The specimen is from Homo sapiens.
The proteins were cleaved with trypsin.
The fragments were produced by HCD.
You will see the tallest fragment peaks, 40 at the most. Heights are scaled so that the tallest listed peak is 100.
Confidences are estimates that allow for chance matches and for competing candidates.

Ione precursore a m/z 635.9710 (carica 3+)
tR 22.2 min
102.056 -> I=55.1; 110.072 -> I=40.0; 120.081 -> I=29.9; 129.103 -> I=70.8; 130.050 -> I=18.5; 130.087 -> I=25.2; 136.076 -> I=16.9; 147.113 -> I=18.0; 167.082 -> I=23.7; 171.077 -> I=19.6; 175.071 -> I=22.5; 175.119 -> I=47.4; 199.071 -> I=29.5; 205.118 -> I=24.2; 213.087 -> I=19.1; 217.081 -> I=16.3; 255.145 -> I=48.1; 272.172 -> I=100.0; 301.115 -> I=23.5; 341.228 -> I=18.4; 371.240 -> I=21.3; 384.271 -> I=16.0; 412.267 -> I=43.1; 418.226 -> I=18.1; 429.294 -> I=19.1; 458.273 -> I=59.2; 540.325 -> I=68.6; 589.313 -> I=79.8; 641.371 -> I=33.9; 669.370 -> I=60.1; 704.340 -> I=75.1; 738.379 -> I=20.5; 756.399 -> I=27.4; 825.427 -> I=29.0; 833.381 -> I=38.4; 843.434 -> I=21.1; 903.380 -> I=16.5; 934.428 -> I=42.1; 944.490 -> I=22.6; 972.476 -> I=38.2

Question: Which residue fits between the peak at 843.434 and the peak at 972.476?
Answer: The gap equals 129.042 and corresponds to glutamate (E), which has a residue mass of 129.043.

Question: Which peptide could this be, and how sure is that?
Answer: RLAAQESSETEDMSVPR
Certainty: 99%

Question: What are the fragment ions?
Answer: 102.056 (imm. E); 175.071 (int. SS); 175.119 (y1); 199.071 (int. ES-18); 217.081 (int. ES); 255.145 (y2-17); 272.172 (y2); 341.228 (b3); 371.240 (y3); 384.271 (a4); 412.267 (b4); 458.273 (y4); 540.325 (b5); 589.313 (y5); 641.371 (a6); 669.370 (b6); 704.340 (y6); 756.399 (b7); 825.427 (b8-18); 833.381 (y7); 843.434 (b8); 934.428 (y8); 972.476 (b9)

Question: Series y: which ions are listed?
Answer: y1, y2, y3, y4, y5, y6, y7 and y8.

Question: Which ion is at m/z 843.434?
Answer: Identity of m/z 843.434: b8 - the first 8 residues (RLAAQESS), charge 1+.

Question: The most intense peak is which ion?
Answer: The peak at m/z 272.172 belongs to y2, i.e. the last 2 residues (PR), charge 1+.